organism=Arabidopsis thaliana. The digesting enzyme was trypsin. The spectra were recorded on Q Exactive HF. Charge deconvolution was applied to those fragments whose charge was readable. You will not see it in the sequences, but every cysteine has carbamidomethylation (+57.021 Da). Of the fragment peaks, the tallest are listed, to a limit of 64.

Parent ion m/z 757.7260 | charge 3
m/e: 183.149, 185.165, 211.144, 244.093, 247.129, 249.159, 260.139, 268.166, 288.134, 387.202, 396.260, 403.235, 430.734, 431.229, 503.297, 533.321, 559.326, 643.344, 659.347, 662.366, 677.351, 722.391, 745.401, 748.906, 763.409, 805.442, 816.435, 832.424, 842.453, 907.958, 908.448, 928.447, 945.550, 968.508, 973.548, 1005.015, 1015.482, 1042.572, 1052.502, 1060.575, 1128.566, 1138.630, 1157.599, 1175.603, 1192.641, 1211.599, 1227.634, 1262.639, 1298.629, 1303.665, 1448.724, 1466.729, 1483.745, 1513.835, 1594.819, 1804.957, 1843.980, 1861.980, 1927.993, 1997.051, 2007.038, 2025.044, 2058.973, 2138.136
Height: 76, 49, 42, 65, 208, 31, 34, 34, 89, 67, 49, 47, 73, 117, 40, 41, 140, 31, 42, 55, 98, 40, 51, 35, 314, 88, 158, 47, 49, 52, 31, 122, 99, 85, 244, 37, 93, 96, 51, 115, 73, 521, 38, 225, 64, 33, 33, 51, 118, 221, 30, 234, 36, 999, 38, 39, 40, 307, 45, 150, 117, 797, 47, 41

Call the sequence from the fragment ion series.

The precursor's neutral mass is 2270.156 Da, given m/z 757.7260 and charge 3+.

The y series goes from the C-terminus, and its starting value is water plus a proton (19.018):
y2 247.129: +228.111 = a gap that could be D + L/I, or E + V, or M + P
y? 677.351: +430.222 = a gap of unknown composition
y? 805.442: +128.091 = K
y? 968.508: +163.066 = Y
y? 1211.599: +243.091 = a gap that could be D + Q, or E + N, or G + W
y? 1298.629: +87.030 = S
Delta mass, final y ion to intact peptide (MH+): 972.53 = a gap of unknown composition

From a start of one proton (1.007), the b ions read from the N-terminal end:
b? 396.260: +395.253 = a gap of unknown composition
b? 533.321: +137.061 = H
b? 662.366: +129.045 = E
b? 763.409: +101.043 = T
b? 973.548: +210.139 = a gap that could be L/I + P
b? 1060.575: +87.027 = S
b? 1175.603: +115.028 = D
b? 1303.665: +128.062 = Q
b? 1466.729: +163.064 = Y
b? 1594.819: +128.090 = K
b? 1804.957: +210.138 = a gap that could be L/I + P
b? 1861.980: +57.023 = G
b? 2025.044: +163.064 = Y
b? 2138.136: +113.092 = L/I
Remaining mass between the last b ion and MH+ - H2O: 115.02 = D

So far the sequence reads [gap 395.253]HET[gap 210.139]SDQYK[gap 210.138]GYLD, with masses in place of the unread parts. I and L are not distinguished.

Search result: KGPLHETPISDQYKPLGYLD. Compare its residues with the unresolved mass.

- KGPL: calculated 395.253, observed 395.253
- PI: calculated 210.137, observed 210.139
- PL: calculated 210.137, observed 210.138
Peptide mass: 2270.158 Da (calculated).

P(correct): 99%
Peaks accounted for: internal-PL-CO = 183.149 | internal-PL = 211.144 | internal-DQ = 244.093 | y2 = 247.129 | internal-GPL = 268.166 | b4 = 396.260 | b8++ = 430.734 | internal-PLGY = 431.229 | b5 = 533.321 | b6 = 662.366 | y6 = 677.351 | b7-H2O = 745.401 | b7 = 763.409 | y7 = 805.442 | b8-H2O = 842.453 | a9 = 945.550 | y8 = 968.508 | b9 = 973.548 | b10-H2O = 1042.572 | b10 = 1060.575 | b11-H2O = 1157.599 | b11 = 1175.603 | y10 = 1211.599 | y11 = 1298.629 | b12 = 1303.665 | b13-H2O = 1448.724 | b13 = 1466.729 | b14 = 1594.819 | b16 = 1804.957 | b17-H2O = 1843.980 | b17 = 1861.980 | a18 = 1997.051 | b18-H2O = 2007.038 | b18 = 2025.044 | b19 = 2138.136